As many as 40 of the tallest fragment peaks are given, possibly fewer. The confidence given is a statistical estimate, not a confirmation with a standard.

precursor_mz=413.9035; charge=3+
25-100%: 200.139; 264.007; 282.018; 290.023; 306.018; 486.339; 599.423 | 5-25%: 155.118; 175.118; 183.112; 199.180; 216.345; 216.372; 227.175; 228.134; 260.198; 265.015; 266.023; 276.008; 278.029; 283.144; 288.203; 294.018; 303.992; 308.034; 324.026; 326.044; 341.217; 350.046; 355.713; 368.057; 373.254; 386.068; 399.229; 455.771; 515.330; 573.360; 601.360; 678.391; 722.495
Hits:
1) ESLLSHAIELK | 90%
Error: +1.3 ppm
Explained intensity: 7%
Bond coverage: 5 of 10
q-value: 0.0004
Source protein: Phospholipase A-2-activating protein (PLAA, A7Z055)
Measured neutral mass: 1238.689 Da
Residues the ladder does not order: E1-L3, A7-E9, L10-K11
Annotation:
399.23 y7++
355.71 y6++
455.77 y8++
260.20 y2
573.36 y5
Apparently also in the isolation window: NLILVVR, 2+, precursor 413.78. Ions: y1 175.12, b2 228.13, b3 341.22, y3 373.25, y4 486.34, y5 599.42

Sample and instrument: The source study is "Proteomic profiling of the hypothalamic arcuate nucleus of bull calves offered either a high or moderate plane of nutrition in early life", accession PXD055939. The sample was sourced from Bos taurus. The sample: material: hypothalamic arcuate nucleus. Cleavage enzyme: trypsin. Instrument: Q Exactive HF; fragmentation: HCD.